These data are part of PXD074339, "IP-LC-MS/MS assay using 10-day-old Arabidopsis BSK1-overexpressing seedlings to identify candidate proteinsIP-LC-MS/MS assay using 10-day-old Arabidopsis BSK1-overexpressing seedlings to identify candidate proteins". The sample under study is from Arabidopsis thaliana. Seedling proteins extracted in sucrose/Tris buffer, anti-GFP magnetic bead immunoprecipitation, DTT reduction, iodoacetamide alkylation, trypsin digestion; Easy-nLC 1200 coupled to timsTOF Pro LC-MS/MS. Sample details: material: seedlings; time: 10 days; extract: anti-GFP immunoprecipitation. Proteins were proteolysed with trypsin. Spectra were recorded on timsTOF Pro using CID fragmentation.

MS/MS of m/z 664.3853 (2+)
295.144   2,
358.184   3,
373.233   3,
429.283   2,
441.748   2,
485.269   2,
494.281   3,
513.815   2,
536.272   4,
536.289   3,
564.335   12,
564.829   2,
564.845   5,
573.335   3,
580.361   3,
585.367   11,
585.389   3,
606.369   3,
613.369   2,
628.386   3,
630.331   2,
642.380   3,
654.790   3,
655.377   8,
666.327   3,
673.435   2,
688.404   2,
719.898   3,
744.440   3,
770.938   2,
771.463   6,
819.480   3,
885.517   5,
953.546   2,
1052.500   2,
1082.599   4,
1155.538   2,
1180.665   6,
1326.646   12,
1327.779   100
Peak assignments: [(585.367, "y5"), (771.463, "y7 +VS"), (885.517, "y8 +N"), (564.335, "y10++ +GK(+57.02)"), (953.546, "b9"), (1082.599, "b10 +E"), (655.377, "precursor-H2O++"), (1327.779, "precursor")]
Best hit: SIGK(+57.02)NVSPIEVK
Est. probability: 35%
Neutral mass: 1326.756 Da